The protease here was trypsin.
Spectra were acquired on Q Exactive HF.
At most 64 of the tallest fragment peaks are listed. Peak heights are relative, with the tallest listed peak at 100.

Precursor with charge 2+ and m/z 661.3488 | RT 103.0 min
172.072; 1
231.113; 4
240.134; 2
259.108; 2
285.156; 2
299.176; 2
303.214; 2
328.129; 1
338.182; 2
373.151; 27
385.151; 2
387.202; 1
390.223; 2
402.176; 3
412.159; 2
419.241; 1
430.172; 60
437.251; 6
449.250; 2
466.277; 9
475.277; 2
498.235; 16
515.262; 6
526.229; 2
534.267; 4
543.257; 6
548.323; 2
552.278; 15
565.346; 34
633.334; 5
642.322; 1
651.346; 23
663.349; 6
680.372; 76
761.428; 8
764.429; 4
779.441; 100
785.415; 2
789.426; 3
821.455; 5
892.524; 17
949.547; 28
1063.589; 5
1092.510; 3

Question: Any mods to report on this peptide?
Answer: Yes. Reportable: cyclisation to pyroglutamate on the N-terminus.

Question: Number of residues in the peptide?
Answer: 11 residues long.

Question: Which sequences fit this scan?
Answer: (pyro)-QFNGLVDVYRK
Match probability: 99%

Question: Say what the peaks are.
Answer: 303.214 y(2), 466.277 y(3), 565.346 y(4), 680.372 y(5), 779.441 y(6), 390.223 y(6)^2, 892.524 y(7), 949.547 y(8), 475.277 y(8)^2, 1063.589 y(9), 259.108 b(2), 373.151 b(3), 430.172 b(4), 543.257 b(5), 642.322 b(6), 449.250 y(3)-NH3, 548.323 y(4)-NH3, 663.349 y(5)-NH3, 761.428 y(6)-H2O, 412.159 b(4)-H2O, 526.229 b(5)-NH3, 231.113 a(2), 402.176 a(4), 515.262 a(5), 172.072 NG internal, 285.156 NGL internal, 419.241 VYR internal, 534.267 DVYR internal

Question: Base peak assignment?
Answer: At m/z 779.441 the ion is y(6), which denotes the last 6 residues (VDVYRK), charge 1+.

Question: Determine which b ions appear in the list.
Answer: b2, b3, b4, b5 and b6.

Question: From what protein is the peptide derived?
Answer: ADP,ATP carrier protein (ABT, P27080), residues 155 to 165.

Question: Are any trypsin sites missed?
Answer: Missed cleavages: 1; C-terminal to R10.